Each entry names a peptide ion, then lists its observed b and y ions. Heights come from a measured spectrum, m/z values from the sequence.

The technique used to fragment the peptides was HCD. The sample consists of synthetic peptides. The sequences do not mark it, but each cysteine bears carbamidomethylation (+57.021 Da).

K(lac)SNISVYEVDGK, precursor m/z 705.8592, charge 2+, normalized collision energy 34
147.113   80 y1
204.134   66 y2
288.155   46 b2
319.161   58 y3
402.198   93 b3
418.230   38 y4
515.282   20 b4
547.272   27 y5
602.314   22 b5
710.336   46 y6
809.404   18 y7
896.436   100 y8
1009.520   44 y9
1123.563   38 y10
1210.595   45 y11

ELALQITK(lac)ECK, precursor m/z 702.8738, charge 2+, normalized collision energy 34
147.113   56 y1
243.134   100 b2
307.143   18 y2
314.171   77 b3
427.255   8 b4
555.314   13 b5

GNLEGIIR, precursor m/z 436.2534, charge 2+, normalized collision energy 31
172.072   51 b2
175.119   27 y1
285.156   10 b3
288.203   14 y2
294.179   1 y5++
350.721   1 y6++
401.287   4 y3
414.198   2 b4
458.309   100 y4
471.220   1 b5
587.351   63 y5
697.388   1 b7
700.435   34 y6

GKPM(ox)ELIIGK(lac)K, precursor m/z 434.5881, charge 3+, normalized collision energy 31
147.113   32 y1
186.124   21 b2
215.610   1 b4++
259.171   17 y4++
280.131   11 b5++
283.176   7 b3
315.713   1 y5++
336.673   2 b6++
347.229   19 y2
404.250   89 y3
430.212   5 b4
478.268   7 b9++
517.334   100 y4
558.820   8 y9++
559.254   31 b5
630.419   30 y5
672.339   34 b6
743.503   1 y6
785.423   18 b7
898.507   1 b8

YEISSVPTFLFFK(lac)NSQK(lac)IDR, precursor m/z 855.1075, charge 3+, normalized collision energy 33
175.119   100 y1
290.146   23 y2
293.113   81 b2
403.230   23 y3
406.197   12 b3
603.346   11 y4
640.336   8 y9++
679.330   11 b6
731.405   13 y5
818.437   26 y6
877.430   11 b8
932.480   70 y7
1132.596   51 y8
1137.583   15 b10
1279.664   53 y9
1426.733   41 y10